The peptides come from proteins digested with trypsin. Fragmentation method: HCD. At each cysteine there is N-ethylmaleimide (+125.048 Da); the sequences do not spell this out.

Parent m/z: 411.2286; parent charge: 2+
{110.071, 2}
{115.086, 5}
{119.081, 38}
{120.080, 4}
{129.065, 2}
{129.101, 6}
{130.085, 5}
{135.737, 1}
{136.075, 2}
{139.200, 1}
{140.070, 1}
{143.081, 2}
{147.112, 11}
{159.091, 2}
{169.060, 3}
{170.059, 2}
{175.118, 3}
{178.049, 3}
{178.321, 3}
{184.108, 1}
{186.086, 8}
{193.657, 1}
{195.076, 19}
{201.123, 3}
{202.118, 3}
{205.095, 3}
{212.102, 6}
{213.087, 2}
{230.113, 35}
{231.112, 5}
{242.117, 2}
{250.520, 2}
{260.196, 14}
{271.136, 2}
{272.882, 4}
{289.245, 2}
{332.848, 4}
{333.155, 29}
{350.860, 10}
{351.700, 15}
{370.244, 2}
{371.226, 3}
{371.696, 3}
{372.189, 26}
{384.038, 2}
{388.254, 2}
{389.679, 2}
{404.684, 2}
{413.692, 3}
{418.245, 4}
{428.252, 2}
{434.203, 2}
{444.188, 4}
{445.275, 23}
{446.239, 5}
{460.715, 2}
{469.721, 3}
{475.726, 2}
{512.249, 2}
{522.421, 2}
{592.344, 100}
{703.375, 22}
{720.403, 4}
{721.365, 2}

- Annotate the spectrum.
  {"147.112": "y1", "260.196": "y2", "388.254": "y3", "445.275": "y4", "592.344": "y5", "720.403": "y6", "230.113": "b2", "434.203": "b4", "129.101": "y1-H2O", "130.085": "y1-NH3", "370.244": "y3-H2O", "371.226": "y3-NH3", "428.252": "y4-NH3", "703.375": "y6-NH3", "212.102": "b2-H2O", "213.087": "b2-NH3", "202.118": "a2", "186.086": "internal GQ", "205.095": "internal FG", "333.155": "internal QFG", "446.239": "internal FGQI", "120.080": "F immonium"}

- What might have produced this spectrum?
  TQFGQIK
Probability correct: 0.99

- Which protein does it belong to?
  RHTO0S01e16204g1_1 (RHTO0S_01e16204g, A0A061AF69, Rhodotorula toruloides), residues 928 to 934 (shared; other genes: 2).

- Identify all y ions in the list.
  y1, y2, y3, y4, y5 and y6.

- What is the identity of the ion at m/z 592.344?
  The peak at m/z 592.344 is y5: the last 5 residues (FGQIK), charge 1+.